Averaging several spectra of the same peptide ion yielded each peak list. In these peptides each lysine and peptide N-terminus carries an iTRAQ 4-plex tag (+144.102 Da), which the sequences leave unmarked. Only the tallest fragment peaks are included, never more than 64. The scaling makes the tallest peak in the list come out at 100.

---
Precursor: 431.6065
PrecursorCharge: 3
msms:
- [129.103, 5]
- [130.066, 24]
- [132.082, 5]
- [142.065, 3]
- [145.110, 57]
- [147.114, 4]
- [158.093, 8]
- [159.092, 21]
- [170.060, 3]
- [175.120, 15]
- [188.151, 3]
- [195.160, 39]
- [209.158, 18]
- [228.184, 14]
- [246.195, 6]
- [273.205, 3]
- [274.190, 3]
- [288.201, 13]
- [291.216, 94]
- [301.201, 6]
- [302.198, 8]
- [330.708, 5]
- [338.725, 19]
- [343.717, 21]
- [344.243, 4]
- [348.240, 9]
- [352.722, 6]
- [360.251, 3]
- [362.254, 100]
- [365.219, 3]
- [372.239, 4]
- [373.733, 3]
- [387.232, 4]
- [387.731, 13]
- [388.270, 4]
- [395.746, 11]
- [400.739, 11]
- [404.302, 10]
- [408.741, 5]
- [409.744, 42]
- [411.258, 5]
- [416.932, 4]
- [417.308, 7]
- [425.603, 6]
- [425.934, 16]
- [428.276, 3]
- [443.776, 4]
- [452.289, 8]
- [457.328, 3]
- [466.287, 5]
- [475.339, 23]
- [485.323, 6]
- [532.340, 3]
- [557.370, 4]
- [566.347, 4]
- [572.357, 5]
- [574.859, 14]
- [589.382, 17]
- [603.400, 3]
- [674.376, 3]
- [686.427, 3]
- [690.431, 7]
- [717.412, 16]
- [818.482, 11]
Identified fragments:
mz,ion
291.216,y1 +K
362.254,y2 +A
475.339,y3 +I
589.382,y4 +N
690.431,y5 +T
417.308,b1 +K
209.158,b1++
302.198,b2++ +W
352.722,b3++ +T
818.482,b4 +N
409.744,b4++
466.287,b5++ +I
273.205,y1-H2O
274.190,y1-NH3
344.243,y2-H2O
457.328,y3-H2O
572.357,y4-NH3
686.427,b3-H2O
343.717,b3-H2O++
400.739,b4-H2O++
425.603,parent-H2O+++
425.934,parent-NH3+++
159.092,imm(W)
145.110,intact tag
Candidate peptides:
- KWTNIAK, very high
Modified residues: only the fixed ones | Elemental formula: C52[13C]9H101N14[15N]3O13 | Explained intensity: 61% | Bonds covered: 6 of 6 | Species: Plasmodium falciparum

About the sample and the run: Sample source (organism): Plasmodium falciparum. Fragmented using HCD.